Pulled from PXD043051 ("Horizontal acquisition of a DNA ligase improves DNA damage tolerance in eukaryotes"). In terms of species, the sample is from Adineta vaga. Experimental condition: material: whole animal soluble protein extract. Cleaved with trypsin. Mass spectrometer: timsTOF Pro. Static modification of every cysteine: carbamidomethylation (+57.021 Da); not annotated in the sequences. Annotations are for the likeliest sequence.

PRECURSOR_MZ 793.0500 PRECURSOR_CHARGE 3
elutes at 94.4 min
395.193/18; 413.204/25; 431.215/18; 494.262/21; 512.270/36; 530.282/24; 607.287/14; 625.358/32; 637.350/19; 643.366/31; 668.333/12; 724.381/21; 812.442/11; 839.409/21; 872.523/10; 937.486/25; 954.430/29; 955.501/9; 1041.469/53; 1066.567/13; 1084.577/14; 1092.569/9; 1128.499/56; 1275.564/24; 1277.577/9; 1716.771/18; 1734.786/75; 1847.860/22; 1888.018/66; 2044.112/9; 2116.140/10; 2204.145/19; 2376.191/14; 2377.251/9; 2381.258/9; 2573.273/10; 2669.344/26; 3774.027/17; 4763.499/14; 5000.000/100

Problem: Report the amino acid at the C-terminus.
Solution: R (arginine).

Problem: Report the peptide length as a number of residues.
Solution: Its length is 22 residues.

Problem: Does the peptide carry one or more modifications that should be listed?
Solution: No modifications to list.

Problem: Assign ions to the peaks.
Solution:
ion	m/z
b4-18	413.20
b4	431.22
b5-18	512.27
b5	530.28
PGASFF internal	607.29
b6-18	625.36
y5	637.35
b6	643.37
y6	724.38
y7	839.41
y8	954.43
b10	955.50
y9	1041.47
b11-18	1084.58
y10	1128.50
y11	1275.56
y16-18	1716.77
y16	1734.79
y17	1847.86

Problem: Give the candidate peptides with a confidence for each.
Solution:
1. ETVTVLPGASFFSSDDSFAMIR - 0.99